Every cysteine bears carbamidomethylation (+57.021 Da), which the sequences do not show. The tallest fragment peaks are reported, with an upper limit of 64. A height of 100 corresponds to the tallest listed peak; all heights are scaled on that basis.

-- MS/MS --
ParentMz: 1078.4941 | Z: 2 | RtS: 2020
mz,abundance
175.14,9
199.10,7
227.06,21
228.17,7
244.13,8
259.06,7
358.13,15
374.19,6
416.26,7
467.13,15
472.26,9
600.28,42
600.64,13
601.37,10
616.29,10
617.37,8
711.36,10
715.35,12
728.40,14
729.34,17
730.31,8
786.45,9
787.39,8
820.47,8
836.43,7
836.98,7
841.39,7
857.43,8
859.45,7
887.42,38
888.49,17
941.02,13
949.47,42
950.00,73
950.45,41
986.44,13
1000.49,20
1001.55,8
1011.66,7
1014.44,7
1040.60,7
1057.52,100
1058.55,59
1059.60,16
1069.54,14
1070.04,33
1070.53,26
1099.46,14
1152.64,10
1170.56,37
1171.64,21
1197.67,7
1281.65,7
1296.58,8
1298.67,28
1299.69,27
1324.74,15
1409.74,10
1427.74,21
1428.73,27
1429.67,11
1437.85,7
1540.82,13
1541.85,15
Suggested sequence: EEPEMLEQLGLTADQCHR, probability 99%
Bonds covered: 14 of 17
Organism: Nitrosopumilus maritimus
Precursor neutral mass: 2154.974 Da
Order not fixed by the main ion series: P3-E4, C16-H17
Matched peaks: 1057.52 (y9+) | 1058.55 (y9+ isotope) | 600.28 (y4+) | 949.47 (y16++) | 887.42 (y7+) | 1170.56 (y10+) | 1298.67 (y11+) | 1299.69 (y11+ isotope) | 1171.64 (y10+ isotope) | 1427.74 (y12+) | 1000.49 (y8+) | 888.49 (y7+ isotope) | 729.34 (b6+) | 467.13 (b4-H2O+) | 1541.85 (y13+ isotope) | 1099.46 (b9+) | 1069.54 (prec-H2O++) | 1540.82 (y13+) | 986.44 (b8+) | 715.35 (y5+) | 1152.64 (y10-H2O+) | 1409.74 (y12-H2O+) | 616.29 (b5+) | 711.36 (b6-H2O+) | 175.14 (y1+) | 472.26 (y3+) | 786.45 (y6+) | 730.31 (b6+ isotope) | 1001.55 (y8+ isotope) | 836.43 (y14++) | 1040.60 (y9-NH3+) | 259.06 (b2+) | 841.39 (b7-NH3+) | 1281.65 (y11-NH3+)

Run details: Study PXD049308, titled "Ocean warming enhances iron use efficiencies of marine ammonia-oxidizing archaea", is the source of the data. Sampled organism(s): Nitrosopumilus maritimus SCM1. Sample details: strain: SCM1; material: whole cells; medium: trace metal clean medium with 1 mM ammonia. The peptides come from proteins digested with trypsin. Tandem mass spectra were obtained on Orbitrap Fusion. Fragment tolerance: 0.5 m/z.